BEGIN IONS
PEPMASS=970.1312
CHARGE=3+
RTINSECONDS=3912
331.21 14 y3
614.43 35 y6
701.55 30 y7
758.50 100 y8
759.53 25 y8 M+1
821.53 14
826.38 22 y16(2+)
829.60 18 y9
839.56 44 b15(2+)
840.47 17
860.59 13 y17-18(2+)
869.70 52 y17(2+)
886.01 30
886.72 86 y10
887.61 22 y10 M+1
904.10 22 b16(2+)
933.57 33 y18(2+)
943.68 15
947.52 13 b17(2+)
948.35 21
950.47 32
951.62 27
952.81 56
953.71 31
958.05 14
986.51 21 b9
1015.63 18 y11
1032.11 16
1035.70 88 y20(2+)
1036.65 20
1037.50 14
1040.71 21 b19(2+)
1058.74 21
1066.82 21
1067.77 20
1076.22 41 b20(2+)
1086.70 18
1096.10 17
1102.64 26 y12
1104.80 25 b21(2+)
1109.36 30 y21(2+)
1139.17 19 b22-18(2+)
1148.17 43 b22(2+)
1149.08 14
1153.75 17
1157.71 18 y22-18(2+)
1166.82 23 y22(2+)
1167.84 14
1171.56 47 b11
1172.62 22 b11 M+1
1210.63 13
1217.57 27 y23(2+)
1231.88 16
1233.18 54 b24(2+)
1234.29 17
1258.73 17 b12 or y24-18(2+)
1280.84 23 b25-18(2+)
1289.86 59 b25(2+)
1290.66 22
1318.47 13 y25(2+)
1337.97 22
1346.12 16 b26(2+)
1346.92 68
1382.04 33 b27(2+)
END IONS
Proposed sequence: ATTTTTDFFGQSYQQESEGAGSGIIIAK (confident)
Molecular formula: C126H194N32O47; Error: -1.9 ppm; Share of listed intensity explained: 67%; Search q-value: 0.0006; Measured neutral mass: 2907.372 Da

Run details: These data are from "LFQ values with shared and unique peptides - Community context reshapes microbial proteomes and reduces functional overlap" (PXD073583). Synthetic consortia of gut-derived bacteria were grown as single cultures, pairwise cultures and four-member communities in YCFA medium with wheat straw fiber or fructose as the carbon source. Proteomes of cell pellets and supernatants were profiled to test how community partners, versus carbon source, shape each species' protein abundance and functional overlap. Protease used: trypsin. Note that fragmentation was by CID. Fragments were measured at unit resolution, so match them within 0.5 m/z.